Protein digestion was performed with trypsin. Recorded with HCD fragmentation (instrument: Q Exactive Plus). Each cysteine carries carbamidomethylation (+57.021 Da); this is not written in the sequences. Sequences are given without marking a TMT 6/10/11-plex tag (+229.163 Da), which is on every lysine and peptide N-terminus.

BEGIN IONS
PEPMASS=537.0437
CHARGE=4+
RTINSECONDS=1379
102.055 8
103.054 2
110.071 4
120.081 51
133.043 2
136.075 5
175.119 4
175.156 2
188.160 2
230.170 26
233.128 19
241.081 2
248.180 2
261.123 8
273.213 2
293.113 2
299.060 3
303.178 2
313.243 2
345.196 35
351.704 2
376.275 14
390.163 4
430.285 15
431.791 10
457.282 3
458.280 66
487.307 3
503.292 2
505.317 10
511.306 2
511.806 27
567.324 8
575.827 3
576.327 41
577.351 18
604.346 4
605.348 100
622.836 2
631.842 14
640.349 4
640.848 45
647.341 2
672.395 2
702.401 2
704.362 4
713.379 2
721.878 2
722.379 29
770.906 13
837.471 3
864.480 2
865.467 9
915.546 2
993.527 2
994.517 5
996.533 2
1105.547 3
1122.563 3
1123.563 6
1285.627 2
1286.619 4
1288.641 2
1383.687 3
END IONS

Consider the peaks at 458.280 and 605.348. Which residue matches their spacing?
Gap of 147.068 observed, consistent with residue mass 147.068 for phenylalanine (F).

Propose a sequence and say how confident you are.
DLFPYEECKEK (confidence 99%)

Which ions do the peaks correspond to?
imm E = 102.055; imm F = 120.081; imm C(cam) = 133.043; imm Y = 136.075; intact tag = 230.170; PY-CO internal = 233.128; PY internal = 261.123; YE internal = 293.113; b1 = 345.196; y1 = 376.275; PYE internal = 390.163; a2 = 430.285; y3(2+) = 431.791; b2 = 458.280; y2-H2O = 487.307; y4-NH3(2+) = 503.292; y2 = 505.317; y4(2+) = 511.806; y5-H2O(2+) = 567.324; y5(2+) = 576.327; a3 = 577.351; b3 = 605.348; y6-H2O(2+) = 631.842; y6(2+) = 640.848; ECK internal = 647.341; b4 = 702.401; y7-H2O(2+) = 713.379; y7(2+) = 722.379; y8(2+) = 770.906; a5 = 837.471; b5 = 865.467; b7-H2O = 1105.547

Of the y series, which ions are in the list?
y1, y2, y3, y4, y5, y6, y7 and y8.

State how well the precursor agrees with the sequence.
Theoretical m/z 537.0431; mass error +1.1 ppm.